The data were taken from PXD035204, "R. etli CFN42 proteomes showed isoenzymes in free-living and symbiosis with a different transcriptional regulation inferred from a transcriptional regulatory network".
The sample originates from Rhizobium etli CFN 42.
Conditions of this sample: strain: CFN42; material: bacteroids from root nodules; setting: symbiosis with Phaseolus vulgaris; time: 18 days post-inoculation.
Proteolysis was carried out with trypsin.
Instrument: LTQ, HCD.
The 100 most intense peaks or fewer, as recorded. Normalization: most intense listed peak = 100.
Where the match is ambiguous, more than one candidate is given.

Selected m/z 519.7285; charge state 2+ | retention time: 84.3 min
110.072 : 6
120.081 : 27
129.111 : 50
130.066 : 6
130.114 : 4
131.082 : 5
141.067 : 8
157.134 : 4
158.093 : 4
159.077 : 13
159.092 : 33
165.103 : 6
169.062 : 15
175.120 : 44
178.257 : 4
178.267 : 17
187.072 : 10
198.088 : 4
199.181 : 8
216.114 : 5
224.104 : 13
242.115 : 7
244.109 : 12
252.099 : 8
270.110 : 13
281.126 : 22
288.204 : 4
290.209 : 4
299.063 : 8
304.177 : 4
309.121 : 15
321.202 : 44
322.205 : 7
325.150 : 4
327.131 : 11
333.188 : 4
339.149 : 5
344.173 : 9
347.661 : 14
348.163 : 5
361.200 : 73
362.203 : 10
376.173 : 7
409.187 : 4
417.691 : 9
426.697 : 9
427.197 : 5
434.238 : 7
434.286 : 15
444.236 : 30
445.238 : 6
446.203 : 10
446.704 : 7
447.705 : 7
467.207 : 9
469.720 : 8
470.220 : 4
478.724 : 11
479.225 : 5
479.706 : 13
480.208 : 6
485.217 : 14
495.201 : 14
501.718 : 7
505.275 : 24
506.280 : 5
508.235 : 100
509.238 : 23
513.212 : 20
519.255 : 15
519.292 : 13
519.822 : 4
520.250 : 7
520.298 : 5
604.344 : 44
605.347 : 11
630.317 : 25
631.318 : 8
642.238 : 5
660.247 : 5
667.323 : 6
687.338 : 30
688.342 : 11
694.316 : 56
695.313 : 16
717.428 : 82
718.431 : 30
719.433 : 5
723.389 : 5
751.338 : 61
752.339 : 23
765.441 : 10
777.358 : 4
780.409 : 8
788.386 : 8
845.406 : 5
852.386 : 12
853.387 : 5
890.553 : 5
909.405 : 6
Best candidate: EGTGWM[+15.9949]WR 0.99
Molecular formula: C46H63N13O13S
Source protein: NADH-quinone oxidoreductase subunit F (nuoF1, Q2K9S8)
Residues: 353-360
Organism: Rhizobium etli
Neutral mass: 1037.442 Da
Interpreted peaks: y1-NH3 at 158.093, a2 at 159.077, immonium W at 159.092, b2-H2O at 169.062, y1 at 175.120, b2 at 187.072, internal GW-CO at 216.114, internal GW at 244.109, b3-H2O at 270.110, b4-H2O at 327.131, y4-NH3++ at 339.149, y2-NH3 at 344.173, y4++ at 347.661, y4++ 13C at 348.163, y2 at 361.200, y2 13C at 362.203, y5++ at 376.173, y6-H2O++ at 417.691, y6++ at 426.697, y6++ 13C at 427.197, y3-CH4SO at 444.236, y3-CH4SO 13C at 445.238, y7-H2O++ at 446.203, y7-H2O++ 13C at 446.704, y3 at 508.235, y3 13C at 509.238, b5-H2O at 513.212, y4-CH4SO at 630.317, y4-CH4SO 13C at 631.318, b6-H2O at 660.247, y5-CH4SO at 687.338, y5-CH4SO 13C at 688.342, y4 at 694.316, y4 13C at 695.313, y5 at 751.338, y5 13C at 752.339, y6-CH4SO at 788.386, y7-CH4SO at 845.406, y6 at 852.386, y6 13C at 853.387, y7 at 909.405